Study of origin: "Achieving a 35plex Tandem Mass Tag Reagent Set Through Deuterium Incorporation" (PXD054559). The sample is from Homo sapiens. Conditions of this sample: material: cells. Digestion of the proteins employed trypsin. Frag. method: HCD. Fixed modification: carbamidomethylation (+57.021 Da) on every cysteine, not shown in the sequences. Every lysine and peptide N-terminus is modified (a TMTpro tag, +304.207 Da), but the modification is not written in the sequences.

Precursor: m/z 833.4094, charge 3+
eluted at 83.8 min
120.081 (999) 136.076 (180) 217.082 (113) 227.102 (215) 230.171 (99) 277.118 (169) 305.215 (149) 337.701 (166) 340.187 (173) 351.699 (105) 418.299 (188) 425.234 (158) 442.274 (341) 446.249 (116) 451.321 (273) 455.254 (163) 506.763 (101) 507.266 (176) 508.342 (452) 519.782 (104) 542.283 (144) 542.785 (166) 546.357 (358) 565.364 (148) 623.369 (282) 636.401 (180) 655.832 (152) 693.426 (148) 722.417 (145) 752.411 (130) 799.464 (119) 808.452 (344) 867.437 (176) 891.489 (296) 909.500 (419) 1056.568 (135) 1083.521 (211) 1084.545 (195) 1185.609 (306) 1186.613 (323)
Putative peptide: LQFDTFEMVSEDEDGK, probability 90%
Calculated mass: 2497.2180 Da
Precursor error: -4.6 ppm
Intensity explained: 62%
Bond coverage: 13 of 15
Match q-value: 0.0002
Protein's organism: Homo sapiens
Observed mass: 2497.206 Da
Residues the ladder does not order: M8-V9, S10-E11
Identified fragments:
* 120.08 = F immonium
* 508.34 = y2
* 909.50 = b5
* 546.36 = b2
* 808.45 = b4
* 1186.61 = b7 13C
* 1185.61 = b7
* 891.49 = b5-H2O
* 623.37 = y3
* 451.32 = y1
* 1083.52 = y7
* 418.30 = b1
* 867.44 = y5
* 277.12 = internal FE
* 305.22 = intact tag
* 693.43 = b3
* 1056.57 = b6
* 752.41 = y4
* 217.08 = internal DT